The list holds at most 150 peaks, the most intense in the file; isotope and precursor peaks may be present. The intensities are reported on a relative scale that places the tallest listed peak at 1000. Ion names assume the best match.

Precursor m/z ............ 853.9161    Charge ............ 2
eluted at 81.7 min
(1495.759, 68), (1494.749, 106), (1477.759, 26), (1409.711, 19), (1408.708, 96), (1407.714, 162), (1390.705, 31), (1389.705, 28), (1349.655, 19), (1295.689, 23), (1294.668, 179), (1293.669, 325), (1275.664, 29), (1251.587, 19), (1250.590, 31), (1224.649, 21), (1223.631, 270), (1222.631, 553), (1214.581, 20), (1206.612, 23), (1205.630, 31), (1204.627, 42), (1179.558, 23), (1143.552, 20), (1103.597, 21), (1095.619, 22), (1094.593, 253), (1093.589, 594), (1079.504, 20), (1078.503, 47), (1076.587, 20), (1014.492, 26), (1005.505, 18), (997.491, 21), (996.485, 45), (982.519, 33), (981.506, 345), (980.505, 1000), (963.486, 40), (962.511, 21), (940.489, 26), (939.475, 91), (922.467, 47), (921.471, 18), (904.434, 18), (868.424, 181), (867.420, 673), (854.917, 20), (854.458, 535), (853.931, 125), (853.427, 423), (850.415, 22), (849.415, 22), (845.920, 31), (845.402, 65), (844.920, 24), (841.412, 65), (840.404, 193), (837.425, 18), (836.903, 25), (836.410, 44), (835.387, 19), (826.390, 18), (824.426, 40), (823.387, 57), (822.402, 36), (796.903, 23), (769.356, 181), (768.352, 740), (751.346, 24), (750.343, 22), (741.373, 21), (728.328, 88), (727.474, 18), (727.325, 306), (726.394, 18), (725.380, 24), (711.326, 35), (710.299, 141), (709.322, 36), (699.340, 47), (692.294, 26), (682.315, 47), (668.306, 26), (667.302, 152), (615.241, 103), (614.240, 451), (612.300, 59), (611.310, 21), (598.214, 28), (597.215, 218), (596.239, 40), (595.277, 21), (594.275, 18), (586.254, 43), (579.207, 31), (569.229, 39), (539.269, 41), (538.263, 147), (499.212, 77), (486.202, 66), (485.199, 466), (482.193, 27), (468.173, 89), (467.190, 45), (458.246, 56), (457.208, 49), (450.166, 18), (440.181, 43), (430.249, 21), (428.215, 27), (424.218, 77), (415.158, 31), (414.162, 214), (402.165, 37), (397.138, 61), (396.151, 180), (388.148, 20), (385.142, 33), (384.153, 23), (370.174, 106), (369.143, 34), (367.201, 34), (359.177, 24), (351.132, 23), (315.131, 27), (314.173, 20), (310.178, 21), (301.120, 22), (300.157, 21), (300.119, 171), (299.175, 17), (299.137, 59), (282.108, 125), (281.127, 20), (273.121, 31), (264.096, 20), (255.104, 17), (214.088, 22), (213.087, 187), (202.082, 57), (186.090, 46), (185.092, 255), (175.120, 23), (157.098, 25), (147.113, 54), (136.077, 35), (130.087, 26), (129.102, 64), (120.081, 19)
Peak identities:
147.11  y1 +K
310.18  y2 +Y
367.20  y3 +G
424.22  y4 +G
538.26  y5 +N
667.30  y6 +E
768.35  y7 +T
867.42  y8 +V
980.51  y9 +L
1093.59  y10 +I
1222.63  y11 +E
1293.67  y12 +A
1407.71  y13 +N
1494.75  y14 +S
213.09  b2 +DP
300.12  b3 +S
414.16  b4 +N
485.20  b5 +A
614.24  b6 +E
727.33  b7 +I
840.40  b8 +L
939.48  b9 +V
129.10  y1-H2O
130.09  y1-NH3
750.34  y7-H2O
849.42  y8-H2O
963.49  y9-NH3
1204.63  y11-H2O
1275.66  y12-H2O
1389.71  y13-H2O
282.11  b3-H2O
396.15  b4-H2O
397.14  b4-NH3
467.19  b5-H2O
468.17  b5-NH3
597.22  b6-NH3
709.32  b7-H2O
710.30  b7-NH3
822.40  b8-H2O
823.39  b8-NH3
921.47  b9-H2O
185.09  a2
845.40  p-NH3 2+
202.08  internal SN
273.12  internal SNA
281.13  internal PSN-H2O
299.14  internal PSN
314.17  internal AEI
315.13  internal NAE
370.17  internal PSNA
402.17  internal SNAE
428.22  internal NAEI
499.21  internal PSNAE
612.30  internal PSNAEI
136.08  Imm-Y
214.09  b2 iso1
301.12  b3 iso1
486.20  b5 iso1
539.27  y5 iso1
598.21  b6-NH3 iso1
615.24  b6 iso1
668.31  y6 iso1
728.33  b7 iso1
769.36  y7 iso1
841.41  b8 iso1
850.42  y8-H2O iso1
868.42  y8 iso1
981.51  y9 iso1
1094.59  y10 iso1
1205.63  y11-H2O iso1
1223.63  y11 iso1
1294.67  y12 iso1
1390.71  y13-H2O iso1
1408.71  y13 iso1
1409.71  y13 iso2
1495.76  y14 iso1
Putative IDs:
* DPSNAEILVTENGGYK [99%]
Mass error: +1.0 ppm; Explained intensity: 78%; Cleavages seen: 14 of 15; Precursor neutral mass: 1705.818 Da; Stretches of unproven order: D1-P2

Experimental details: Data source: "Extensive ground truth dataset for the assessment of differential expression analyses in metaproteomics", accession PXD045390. Digestion protease: trypsin. The instrument in this experiment was Orbitrap Exploris 480; ions were fragmented by HCD.